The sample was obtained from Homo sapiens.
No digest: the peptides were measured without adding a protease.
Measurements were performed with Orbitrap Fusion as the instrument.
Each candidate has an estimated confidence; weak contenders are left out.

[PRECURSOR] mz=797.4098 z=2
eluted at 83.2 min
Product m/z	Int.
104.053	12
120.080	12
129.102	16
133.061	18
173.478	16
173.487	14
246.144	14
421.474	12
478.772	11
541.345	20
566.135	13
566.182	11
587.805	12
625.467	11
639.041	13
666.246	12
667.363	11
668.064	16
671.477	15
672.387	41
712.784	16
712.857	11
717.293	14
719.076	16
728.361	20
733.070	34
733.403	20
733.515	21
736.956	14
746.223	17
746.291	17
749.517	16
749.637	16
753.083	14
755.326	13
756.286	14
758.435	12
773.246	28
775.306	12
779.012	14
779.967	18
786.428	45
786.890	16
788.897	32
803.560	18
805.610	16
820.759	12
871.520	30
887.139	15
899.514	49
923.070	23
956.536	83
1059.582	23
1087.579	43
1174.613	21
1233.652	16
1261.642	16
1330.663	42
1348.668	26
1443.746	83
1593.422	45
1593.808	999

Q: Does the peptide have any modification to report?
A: No modifications to list.

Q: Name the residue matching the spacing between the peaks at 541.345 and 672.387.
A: It works out to 131.042, which fits methionine (M) (residue mass 131.040).

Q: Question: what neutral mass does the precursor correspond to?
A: The neutral mass is 1592.805 Da, from (m/z − 1.00728) × 2.

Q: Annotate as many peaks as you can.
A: 133.061 is y1 +N; 246.144 is y2 +L; 541.345 is b5; 672.387 is b6 +M; 786.428 is b7 +N; 899.514 is b8 +L; 956.536 is b9 +G; 478.772 is b9^2+; 1087.579 is b10 +M; 1174.613 is b11 +S; 587.805 is b11^2+; 1261.642 is b12 +S; 1348.668 is b13 +S; 1330.663 is b13-H2O; 1443.746 is b14-H2O; 758.435 is a7; 871.520 is a8; 1059.582 is a10; 1233.652 is a12; 788.897 is precursor-NH3^2+; 1593.808 is precursor; 104.053 is immonium M

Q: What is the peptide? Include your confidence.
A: {"RLASLMNLGMSSSLN": "99%"}